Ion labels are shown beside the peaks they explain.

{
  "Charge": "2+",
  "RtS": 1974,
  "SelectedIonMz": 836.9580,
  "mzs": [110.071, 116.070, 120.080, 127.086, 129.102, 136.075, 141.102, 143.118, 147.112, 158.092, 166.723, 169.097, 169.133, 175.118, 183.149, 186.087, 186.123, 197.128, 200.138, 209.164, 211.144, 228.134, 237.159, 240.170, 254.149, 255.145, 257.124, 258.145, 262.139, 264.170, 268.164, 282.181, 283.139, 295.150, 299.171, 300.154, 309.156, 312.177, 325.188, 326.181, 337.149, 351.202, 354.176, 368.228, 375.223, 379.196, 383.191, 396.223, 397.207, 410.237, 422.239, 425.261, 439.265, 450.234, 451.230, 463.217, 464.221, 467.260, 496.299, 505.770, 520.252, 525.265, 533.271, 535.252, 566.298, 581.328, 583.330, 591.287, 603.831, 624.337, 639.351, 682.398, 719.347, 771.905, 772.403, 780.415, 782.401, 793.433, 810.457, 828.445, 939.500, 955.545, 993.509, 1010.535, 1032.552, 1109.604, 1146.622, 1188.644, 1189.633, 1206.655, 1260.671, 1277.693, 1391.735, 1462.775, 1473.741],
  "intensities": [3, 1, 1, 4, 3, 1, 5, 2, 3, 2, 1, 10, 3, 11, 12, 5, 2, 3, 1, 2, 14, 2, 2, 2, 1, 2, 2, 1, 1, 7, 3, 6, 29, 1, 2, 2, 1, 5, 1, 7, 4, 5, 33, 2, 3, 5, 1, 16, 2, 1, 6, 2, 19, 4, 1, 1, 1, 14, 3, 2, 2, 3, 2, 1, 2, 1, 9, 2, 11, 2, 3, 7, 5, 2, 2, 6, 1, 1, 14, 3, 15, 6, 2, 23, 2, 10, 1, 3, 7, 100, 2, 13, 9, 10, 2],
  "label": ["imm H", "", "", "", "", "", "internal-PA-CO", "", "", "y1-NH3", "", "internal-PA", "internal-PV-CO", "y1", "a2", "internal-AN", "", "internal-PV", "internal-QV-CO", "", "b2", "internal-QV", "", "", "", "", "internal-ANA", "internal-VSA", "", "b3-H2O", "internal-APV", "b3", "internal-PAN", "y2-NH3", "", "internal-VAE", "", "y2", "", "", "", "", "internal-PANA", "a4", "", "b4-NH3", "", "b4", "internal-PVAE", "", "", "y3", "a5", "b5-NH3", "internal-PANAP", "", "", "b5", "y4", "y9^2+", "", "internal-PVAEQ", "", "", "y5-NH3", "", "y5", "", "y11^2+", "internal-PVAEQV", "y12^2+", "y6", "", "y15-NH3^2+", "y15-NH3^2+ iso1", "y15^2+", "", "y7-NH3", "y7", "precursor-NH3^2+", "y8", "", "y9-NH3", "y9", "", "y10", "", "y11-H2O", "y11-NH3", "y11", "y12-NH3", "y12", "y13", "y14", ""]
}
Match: LPANAPVAEQVSALHR
Conf.: very high
Lower-ranked matches: none found
Modified residues: none
Theoretical neutral mass: 1671.9057 Da
Precursor error: -2.5 ppm
Explained intensity: 85%
Protein: Beta-ureidopropionase (UPB1, Q9UBR1)
Neutral mass: 1671.901 Da
Order not fixed by the main ion series: none

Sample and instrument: Source species: Homo sapiens. The sample: clinical group: histologically normal; time: adult; material: liver; extract: basic reversed-phase peptide fractionation; method: basic reversed-phase fractionation, LTQ Orbitrap Velos; fraction: 13. Spectra were acquired by HCD fragmentation.